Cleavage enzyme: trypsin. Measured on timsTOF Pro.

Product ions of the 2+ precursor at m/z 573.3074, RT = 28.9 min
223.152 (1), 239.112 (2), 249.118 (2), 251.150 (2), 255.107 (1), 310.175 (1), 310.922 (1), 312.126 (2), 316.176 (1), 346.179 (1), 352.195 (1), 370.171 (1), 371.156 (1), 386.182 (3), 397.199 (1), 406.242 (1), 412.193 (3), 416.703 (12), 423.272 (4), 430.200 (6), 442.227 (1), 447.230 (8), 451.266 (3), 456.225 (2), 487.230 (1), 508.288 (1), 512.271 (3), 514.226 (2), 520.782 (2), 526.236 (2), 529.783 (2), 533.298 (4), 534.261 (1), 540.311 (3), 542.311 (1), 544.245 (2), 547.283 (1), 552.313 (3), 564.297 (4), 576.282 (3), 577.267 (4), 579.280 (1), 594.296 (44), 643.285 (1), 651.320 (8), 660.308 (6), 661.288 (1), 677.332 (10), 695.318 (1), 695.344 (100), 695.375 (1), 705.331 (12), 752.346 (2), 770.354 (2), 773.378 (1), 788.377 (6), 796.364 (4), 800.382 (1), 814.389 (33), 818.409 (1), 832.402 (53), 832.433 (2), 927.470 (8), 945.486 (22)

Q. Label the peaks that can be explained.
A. 239.112 internal HT; 251.150 internal LH; 346.179 y3; 352.195 internal LHT; 386.182 internal HTF; 416.703 y7 2+; 423.272 a4; 430.200 y4-NH3; 447.230 y4; 451.266 b4; 487.230 internal HTFT; 520.782 y9-H2O 2+; 529.783 y9 2+; 552.313 b5; 564.297 p-H2O 2+; 576.282 y5-H2O; 577.267 y5-NH3; 594.296 y5; 677.332 y6-H2O; 695.344 y6; 814.389 y7-H2O; 832.402 y7; 927.470 y8-H2O; 945.486 y8

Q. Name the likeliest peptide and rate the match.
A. SLLHTFTGNR
Match probability: 0.99
Lower-ranked matches: -

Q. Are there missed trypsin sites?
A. No site was missed.

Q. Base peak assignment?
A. The ion at m/z 695.344 is y6, corresponding to the last 6 residues (TFTGNR), charge 1+.

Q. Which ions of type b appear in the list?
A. b4 and b5.